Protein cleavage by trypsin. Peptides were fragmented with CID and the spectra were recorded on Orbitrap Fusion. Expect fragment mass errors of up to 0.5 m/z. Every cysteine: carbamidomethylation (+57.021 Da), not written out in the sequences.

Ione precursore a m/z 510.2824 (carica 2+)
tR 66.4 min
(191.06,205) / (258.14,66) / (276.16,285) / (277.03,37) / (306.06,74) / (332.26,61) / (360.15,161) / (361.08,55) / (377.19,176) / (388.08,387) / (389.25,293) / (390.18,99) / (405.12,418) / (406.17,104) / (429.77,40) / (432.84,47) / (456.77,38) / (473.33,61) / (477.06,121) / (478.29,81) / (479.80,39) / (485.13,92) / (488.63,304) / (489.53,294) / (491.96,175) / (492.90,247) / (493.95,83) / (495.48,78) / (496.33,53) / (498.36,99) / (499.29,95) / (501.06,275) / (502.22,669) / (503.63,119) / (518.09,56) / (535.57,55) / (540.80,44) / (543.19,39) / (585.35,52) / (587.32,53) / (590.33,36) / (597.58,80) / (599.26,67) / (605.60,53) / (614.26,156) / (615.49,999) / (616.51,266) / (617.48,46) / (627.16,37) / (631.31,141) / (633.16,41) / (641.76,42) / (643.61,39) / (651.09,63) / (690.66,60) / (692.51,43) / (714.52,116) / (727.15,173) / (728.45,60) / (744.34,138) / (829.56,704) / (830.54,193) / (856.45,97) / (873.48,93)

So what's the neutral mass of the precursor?
Take the m/z, subtract 1.00728, multiply what remains by 2, and you get 1018.550 Da.

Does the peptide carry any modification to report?
The answer is yes: oxidation on M2.

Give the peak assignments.
502.22 y4+ | 615.49 y5+ | 405.12 b3+ | 518.09 b4+ | 631.31 b5+ | 873.48 b7+ | 388.08 b3-NH3+ | 614.26 b5-NH3+ | 856.45 b7-NH3+ | 377.19 a3+ | 276.16 y2+ or b2+ | 744.34 b6+ or y6+ | 406.17 b3+ M+1 | 616.51 y5+ M+1

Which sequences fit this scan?
QM(+15.99)EILLEK
Confidence: 99%

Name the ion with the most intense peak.
Ion: y5+. m/z: 615.49. Corresponds to the last 5 residues (ILLEK), charge 1+.

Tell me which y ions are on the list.
y4 and y5.

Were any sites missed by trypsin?
No missed cleavages.